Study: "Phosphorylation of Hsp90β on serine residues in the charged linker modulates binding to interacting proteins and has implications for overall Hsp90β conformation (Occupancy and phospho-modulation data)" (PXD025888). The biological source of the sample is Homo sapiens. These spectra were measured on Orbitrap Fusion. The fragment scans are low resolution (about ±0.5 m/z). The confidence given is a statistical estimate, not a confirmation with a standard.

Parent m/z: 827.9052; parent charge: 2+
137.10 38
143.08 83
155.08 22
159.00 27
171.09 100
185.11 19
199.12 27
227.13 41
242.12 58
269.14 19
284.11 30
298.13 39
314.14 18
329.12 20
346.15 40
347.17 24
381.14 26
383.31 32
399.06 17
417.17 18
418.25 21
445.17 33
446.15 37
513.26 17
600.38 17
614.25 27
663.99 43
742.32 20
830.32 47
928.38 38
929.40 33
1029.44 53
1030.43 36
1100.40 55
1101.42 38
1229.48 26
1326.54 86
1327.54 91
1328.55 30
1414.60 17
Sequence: AVASPEATVSQTDENK[Label:13C(6)15N(2)]
Confidence: near certain, 99%
Alternative assignments: n/a
Modifications: a heavy SILAC label on K16 | Monoisotopic mass: 1653.7937 Da | Mass error: +1.3 ppm | Backbone bonds with an ion: 12 of 15
Assignments: 137.10 -> y1-H2O; 143.08 -> a2; 155.08 -> y1; 171.09 -> b2; 242.12 -> b3; 269.14 -> y2; 329.12 -> b4; 381.14 -> y3-NH3; 513.26 -> y4; 614.25 -> y5; 663.99 -> y12^2; 742.32 -> y6; 928.38 -> y8; 1029.44 -> y9; 1030.43 -> y9 iso1; 1100.40 -> y10; 1101.42 -> y10 iso1; 1229.48 -> y11; 1326.54 -> y12